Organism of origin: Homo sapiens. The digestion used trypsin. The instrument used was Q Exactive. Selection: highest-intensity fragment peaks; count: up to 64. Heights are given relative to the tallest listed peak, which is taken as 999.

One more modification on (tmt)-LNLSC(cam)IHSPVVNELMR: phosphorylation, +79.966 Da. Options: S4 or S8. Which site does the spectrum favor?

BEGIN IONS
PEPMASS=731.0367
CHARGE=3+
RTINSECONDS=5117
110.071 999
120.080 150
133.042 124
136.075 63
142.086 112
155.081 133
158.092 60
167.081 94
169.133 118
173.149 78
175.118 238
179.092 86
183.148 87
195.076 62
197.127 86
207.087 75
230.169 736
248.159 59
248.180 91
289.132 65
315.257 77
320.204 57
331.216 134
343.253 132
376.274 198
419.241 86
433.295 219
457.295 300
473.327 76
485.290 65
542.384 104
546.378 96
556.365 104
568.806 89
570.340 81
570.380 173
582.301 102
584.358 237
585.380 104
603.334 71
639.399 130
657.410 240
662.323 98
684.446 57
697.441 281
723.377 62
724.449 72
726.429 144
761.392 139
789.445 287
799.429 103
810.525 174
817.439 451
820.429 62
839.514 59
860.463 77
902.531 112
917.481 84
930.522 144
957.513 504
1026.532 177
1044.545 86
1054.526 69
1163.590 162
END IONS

It is on S8, making the peptide (tmt)-LNLSC(cam)IHS(ph)PVVNELMR. For b4 at 657.410, b5 at 817.439 and b6 at 930.522, S8 gives a match and placement on S4 gives none.

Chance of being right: 99%
Assignments: imm(H) at 110.071; imm(C(cam)) at 133.042; y1-NH3 at 158.092; PV-CO internal at 169.133; y1 at 175.118; PV internal at 197.127; whole tag at 230.169; y2-NH3 at 289.132; a1 at 315.257; b1 at 343.253; y3 at 419.241; b2 at 457.295; a3 at 542.384; b8-H3PO4++ at 568.806; b3 at 570.380; y10-H3PO4++ at 582.301; b4-H2O at 639.399; b4 at 657.410; y5 at 662.323; y6 at 761.392; a5 at 789.445; b5-H2O at 799.429; b5 at 817.439; y7 at 860.463; a6 at 902.531; b6 at 930.522; y8 at 957.513; y9-H3PO4 at 1026.532; y10-H3PO4 at 1163.590